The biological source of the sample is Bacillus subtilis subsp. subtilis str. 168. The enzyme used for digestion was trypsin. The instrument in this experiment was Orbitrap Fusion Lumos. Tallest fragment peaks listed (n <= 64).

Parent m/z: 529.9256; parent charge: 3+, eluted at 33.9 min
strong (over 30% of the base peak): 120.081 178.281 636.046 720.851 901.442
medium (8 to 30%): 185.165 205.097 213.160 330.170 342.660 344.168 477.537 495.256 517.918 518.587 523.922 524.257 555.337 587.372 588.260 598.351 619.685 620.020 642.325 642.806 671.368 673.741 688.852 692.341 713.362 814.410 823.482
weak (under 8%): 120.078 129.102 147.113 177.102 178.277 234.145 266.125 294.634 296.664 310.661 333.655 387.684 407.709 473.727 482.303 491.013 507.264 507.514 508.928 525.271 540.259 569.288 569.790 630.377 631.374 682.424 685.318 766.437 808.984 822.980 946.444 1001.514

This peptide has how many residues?
The peptide is 14 residues long.

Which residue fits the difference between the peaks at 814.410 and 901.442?
Measured gap 87.032 versus residue mass 87.032: a match to serine (S).

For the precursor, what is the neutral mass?
Multiplying (m/z − 1.00728) by 3 gives a neutral mass of 1586.755 Da.

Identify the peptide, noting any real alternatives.
FGVM(+15.99)HVSTAFNFSK, 99%

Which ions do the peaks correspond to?
y1 +K 147.113, y2 +S 234.145, y4 +NF 495.256, y5 +F 642.325, y6 +A 713.362, y7 +T 814.410, y7(2+) 407.709, y8 +S 901.442, y10(2+) +HV 569.288, y11(2+) +M(+15.99) 642.806, y12(2+) +V 692.341, y13(2+) +G 720.851, b2 +FG 205.097, b5 +VM(+15.99)H 588.260, b5(2+) 294.634, b6(2+) +V 344.168, b7(2+) +S 387.684, b9 +TA 946.444, b9(2+) 473.727, y1-18 129.102, y13-64(2+) 688.852, a2 177.102, prec-18(3+) 523.922, imm F 120.081, prec-18(3+) 13C 524.257, y10(2+) 13C 569.790

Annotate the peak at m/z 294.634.
The peak at m/z 294.634 is b5(2+): the first 5 residues (FGVMH), charge 2+.

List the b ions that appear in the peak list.
b2, b5, b6, b7 and b9.